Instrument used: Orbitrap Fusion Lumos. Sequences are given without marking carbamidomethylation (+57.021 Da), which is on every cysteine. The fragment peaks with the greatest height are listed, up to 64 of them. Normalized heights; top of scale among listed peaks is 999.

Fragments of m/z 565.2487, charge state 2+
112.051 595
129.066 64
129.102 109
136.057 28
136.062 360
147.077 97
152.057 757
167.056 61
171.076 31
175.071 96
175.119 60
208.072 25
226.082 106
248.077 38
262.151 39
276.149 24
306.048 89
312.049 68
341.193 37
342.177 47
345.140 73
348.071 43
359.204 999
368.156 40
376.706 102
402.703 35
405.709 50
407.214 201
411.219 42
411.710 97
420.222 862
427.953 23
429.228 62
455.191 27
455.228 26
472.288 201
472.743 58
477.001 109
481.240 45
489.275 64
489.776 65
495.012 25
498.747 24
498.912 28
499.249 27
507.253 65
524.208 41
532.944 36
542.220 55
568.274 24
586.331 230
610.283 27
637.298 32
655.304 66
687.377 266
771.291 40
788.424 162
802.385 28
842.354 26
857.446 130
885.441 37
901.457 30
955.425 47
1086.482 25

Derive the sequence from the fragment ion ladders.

Precursor record: m/z 565.2487 | charge 2+ | neutral mass 1128.483 Da.

y ions read from the C-terminal end; the starting point is water plus a proton (19.018):
y1 175.119: +156.101 = R
y2 262.151: +87.032 = S
y3 359.204: +97.053 = P
y4 472.288: +113.084 = L/I
y5 586.331: +114.043 = N
y6 687.377: +101.046 = T
y7 788.424: +101.047 = T
y8 955.425: +167.001 = S(+79.97)
Beyond the last y ion, up to the whole peptide (MH+): 174.07 = maybe S + S

Take a proton (1.007) as the start and read the b series from the N-terminus:
b2 175.071: +174.064 = maybe S + S
b? 771.291: +596.220 = an unread stretch
Step from the last b ion to MH+ less water: 340.19 = an unread stretch

Combined: (174.064 Da)S(ph)TTNLPSR. These steps give only the mass of each gap. L stands for leucine or isoleucine, which have the same mass.

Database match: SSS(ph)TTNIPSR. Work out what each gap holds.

SS accounts for the 174.064 gap (calc. 174.064).
Total: 1128.481 Da calculated, 1128.483 Da from the precursor.

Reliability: high
Ions assigned: 175.119 = y1 +R; 262.151 = y2 +S; 359.204 = y3 +P; 472.288 = y4 +I; 586.331 = y5 +N; 687.377 = y6 +T; 788.424 = y7 +T; 955.425 = y8 +S(ph); 175.071 = b2 +SS; 771.291 = b7; 341.193 = y3-H2O; 342.177 = y3-NH3; 857.446 = y8-H3PO4; 429.228 = y8-H3PO4(2+); 472.743 = y9-H3PO4(2+); 345.140 = b4-H3PO4; 147.077 = a2